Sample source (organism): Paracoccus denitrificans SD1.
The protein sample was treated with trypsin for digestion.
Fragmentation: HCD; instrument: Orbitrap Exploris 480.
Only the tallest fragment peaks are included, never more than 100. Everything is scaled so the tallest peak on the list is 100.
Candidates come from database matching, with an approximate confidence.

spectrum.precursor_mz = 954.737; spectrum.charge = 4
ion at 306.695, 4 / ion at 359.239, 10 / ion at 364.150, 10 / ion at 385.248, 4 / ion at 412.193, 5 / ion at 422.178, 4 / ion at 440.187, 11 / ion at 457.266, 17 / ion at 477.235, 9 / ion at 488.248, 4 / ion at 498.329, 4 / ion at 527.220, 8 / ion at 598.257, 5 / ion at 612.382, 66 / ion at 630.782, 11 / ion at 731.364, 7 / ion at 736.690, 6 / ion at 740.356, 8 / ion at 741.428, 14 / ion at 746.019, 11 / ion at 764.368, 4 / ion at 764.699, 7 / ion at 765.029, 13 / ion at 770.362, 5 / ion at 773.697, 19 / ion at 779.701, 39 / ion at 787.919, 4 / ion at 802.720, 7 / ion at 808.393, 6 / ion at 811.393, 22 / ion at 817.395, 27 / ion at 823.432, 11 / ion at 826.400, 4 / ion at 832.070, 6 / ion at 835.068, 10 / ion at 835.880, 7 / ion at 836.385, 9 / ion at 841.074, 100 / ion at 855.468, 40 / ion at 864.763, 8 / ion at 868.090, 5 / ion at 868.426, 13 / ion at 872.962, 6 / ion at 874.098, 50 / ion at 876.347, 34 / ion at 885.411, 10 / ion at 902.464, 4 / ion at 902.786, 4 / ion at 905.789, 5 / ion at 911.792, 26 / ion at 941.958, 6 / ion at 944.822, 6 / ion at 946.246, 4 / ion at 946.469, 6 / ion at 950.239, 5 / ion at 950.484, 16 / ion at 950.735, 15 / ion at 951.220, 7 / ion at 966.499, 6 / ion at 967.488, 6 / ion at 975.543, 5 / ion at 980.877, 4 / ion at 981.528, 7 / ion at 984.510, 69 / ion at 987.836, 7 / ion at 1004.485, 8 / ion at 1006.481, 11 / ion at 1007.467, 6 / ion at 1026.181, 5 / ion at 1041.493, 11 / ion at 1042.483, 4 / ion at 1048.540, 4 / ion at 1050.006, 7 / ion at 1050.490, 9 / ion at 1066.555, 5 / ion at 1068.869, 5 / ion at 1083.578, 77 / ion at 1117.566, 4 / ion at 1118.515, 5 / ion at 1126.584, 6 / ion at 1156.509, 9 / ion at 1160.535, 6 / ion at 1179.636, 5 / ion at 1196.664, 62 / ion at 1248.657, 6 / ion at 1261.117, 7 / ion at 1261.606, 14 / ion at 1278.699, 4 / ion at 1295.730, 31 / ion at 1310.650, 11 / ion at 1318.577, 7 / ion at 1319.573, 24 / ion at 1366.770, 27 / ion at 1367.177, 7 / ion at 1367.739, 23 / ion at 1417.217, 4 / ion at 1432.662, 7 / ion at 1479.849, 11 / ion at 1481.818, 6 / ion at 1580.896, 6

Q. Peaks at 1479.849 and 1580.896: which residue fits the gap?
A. The gap amounts to 101.047; the matching residue is threonine (T) at residue mass 101.048.

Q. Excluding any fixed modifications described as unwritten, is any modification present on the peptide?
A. No, none.

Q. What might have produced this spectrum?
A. GASSHSAYDLRDPNAQVIESHTLAVLVENEPGVLAR, 99%

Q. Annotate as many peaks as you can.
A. [(359.239, "y3"), (612.382, "y6"), (306.695, "y6 2+"), (741.428, "y7"), (855.468, "y8"), (984.510, "y9"), (1083.578, "y10"), (1196.664, "y11"), (1295.730, "y12"), (1366.770, "y13"), (1479.849, "y14"), (1580.896, "y15"), (1278.699, "y24 2+"), (980.877, "y27 3+"), (440.187, "b5"), (527.220, "b6"), (598.257, "b7"), (876.347, "b9"), (630.782, "b12 2+"), (835.880, "b16 2+"), (885.411, "b17 2+"), (941.958, "b18 2+"), (1006.481, "b19 2+"), (1050.006, "b20 2+"), (1118.515, "b21 2+"), (746.019, "b21 3+"), (779.701, "b22 3+"), (817.395, "b23 3+"), (1261.117, "b24 2+"), (841.074, "b24 3+"), (1310.650, "b25 2+"), (874.098, "b25 3+"), (1367.177, "b26 2+"), (911.792, "b26 3+"), (944.822, "b27 3+"), (987.836, "b28 3+"), (1068.869, "b30 3+"), (966.499, "y9-H2O"), (967.488, "y9-NH3"), (1066.555, "y10-NH3"), (1179.636, "y11-NH3"), (422.178, "b5-H2O"), (1041.493, "b20-NH3 2+"), (1160.535, "b22-NH3 2+"), (412.193, "a5"), (950.239, "prec-H2O 4+"), (950.484, "prec-NH3 4+"), (385.248, "int TLAV"), (836.385, "b16 2+ iso1"), (950.735, "prec-NH3 4+ iso1")]

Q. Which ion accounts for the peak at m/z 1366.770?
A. The annotation at m/z 1366.770 is y13, which stands for the last 13 residues (AVLVENEPGVLAR), charge 1+.